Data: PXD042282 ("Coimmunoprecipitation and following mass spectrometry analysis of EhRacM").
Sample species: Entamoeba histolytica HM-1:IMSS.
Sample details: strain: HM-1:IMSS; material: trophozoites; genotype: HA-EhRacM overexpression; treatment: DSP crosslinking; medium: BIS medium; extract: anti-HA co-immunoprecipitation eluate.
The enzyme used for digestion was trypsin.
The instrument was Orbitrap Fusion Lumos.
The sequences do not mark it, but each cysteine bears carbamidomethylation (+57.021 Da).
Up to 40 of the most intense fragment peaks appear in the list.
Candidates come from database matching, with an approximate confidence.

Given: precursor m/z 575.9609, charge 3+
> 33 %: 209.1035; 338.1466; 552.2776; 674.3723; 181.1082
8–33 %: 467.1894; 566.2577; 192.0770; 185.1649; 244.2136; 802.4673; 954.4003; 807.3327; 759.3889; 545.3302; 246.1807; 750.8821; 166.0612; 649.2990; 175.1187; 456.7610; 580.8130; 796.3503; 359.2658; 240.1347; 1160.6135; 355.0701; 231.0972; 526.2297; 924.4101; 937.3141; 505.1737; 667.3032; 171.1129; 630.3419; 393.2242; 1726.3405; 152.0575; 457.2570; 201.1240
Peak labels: a2 (181.1082), int(VT) (201.1240), b2 (209.1035), int(TE) (231.0972), y2 (246.1807), b3 (338.1466), y3 (359.2658), y7-17^2+ (393.2242), y8-18^2+ (456.7610), y8-17^2+ (457.2570), b4 (467.1894), y5 (545.3302), y14^3+ (552.2776), b5 (566.2577), y10^2+ (580.8130), y11^2+ (630.3419), b6-18 (649.2990), b6 (667.3032), y6 (674.3723), y13-17^2+ (750.8821), y13^2+ (759.3889), b7 (796.3503), y7 (802.4673), b8 (924.4101), y10 (1160.6135)
Top candidate: AHEEVTEQKEGEIVK [confident]
Modifications: none; Elemental formula: C73H120N20O28; Monoisotopic mass: 1724.8581 Da; Cleavages seen: 12 of 14; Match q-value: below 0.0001; Measured neutral mass: 1724.861 Da; Order taken from the database: G11-E12, V14-K15